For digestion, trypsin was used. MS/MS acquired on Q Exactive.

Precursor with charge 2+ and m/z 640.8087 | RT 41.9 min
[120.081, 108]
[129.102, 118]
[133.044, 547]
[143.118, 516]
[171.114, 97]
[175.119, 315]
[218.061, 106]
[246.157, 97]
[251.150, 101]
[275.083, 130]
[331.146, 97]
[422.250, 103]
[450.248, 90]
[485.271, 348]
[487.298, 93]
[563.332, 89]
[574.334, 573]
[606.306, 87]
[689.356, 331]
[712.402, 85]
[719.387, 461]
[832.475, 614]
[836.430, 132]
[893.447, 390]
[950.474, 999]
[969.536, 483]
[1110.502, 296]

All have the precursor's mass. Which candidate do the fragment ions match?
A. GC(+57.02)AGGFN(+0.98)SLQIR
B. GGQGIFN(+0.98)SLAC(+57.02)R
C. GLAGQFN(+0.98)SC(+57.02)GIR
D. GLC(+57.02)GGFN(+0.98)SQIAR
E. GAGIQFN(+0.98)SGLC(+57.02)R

Answer: D
Counting the matched b and y ions gives 2 for A, 2 for B, 3 for C, 11 for D and 1 for E.

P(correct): 0.99
Peak identities: 120.08 F immonium, 133.04 C(cam) immonium, 143.12 a2+, 171.11 b2+, 175.12 y1+, 218.06 internal C(+57.02)G, 246.16 y2+, 275.08 internal C(+57.02)GG, 331.15 b3+, 487.30 y4+, 574.33 y5+, 689.36 y6+, 836.43 y7+, 893.45 y8+, 950.47 y9+, 1110.50 y10+